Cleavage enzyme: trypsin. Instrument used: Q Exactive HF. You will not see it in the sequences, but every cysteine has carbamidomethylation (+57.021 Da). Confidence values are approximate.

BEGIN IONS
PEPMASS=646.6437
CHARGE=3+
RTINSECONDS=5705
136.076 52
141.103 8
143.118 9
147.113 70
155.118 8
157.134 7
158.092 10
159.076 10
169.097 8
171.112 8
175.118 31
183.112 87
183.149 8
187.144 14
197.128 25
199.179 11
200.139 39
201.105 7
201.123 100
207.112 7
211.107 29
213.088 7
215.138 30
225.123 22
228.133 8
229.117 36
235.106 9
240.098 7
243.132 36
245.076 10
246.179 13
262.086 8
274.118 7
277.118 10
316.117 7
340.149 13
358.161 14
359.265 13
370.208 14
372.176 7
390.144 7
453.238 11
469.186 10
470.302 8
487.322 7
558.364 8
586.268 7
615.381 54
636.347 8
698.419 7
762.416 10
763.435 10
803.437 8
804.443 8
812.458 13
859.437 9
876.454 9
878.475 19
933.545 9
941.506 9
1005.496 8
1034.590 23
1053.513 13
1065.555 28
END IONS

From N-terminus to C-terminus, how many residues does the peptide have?
17 residues in total.

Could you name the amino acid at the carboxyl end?
K = lysine.

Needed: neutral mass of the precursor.
From (m/z − 1.00728) × 3 we get 1936.909 Da.

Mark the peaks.
147.113 (y1); 246.179 (y2); 359.265 (y3); 487.322 (y4); 558.364 (y5); 615.381 (y6); 762.416 (y7); 876.454 (y8); 1005.496 (y9); 229.117 (b2); 358.161 (b3); 470.302 (y4-NH3); 698.419 (y7-CH4SO); 812.458 (y8-CH4SO); 859.437 (y8-NH3); 941.506 (y9-CH4SO); 211.107 (b2-H2O); 340.149 (b3-H2O); 453.238 (b4-H2O); 201.123 (a2); 316.117 (int(EDA)); 370.208 (int(GAQL)); 372.176 (int(ELE)); 390.144 (int(NM[+15.9949]GA))

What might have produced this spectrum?
EVELEDAFENM[+15.9949]GAQLVK (prob. 0.99)

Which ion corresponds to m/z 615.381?
Identity of m/z 615.381: y6 - the last 6 residues (GAQLVK), charge 1+.

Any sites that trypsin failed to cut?
The peptide contains none.

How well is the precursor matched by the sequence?
Error in ppm: +0.2 (calculated m/z 646.6435).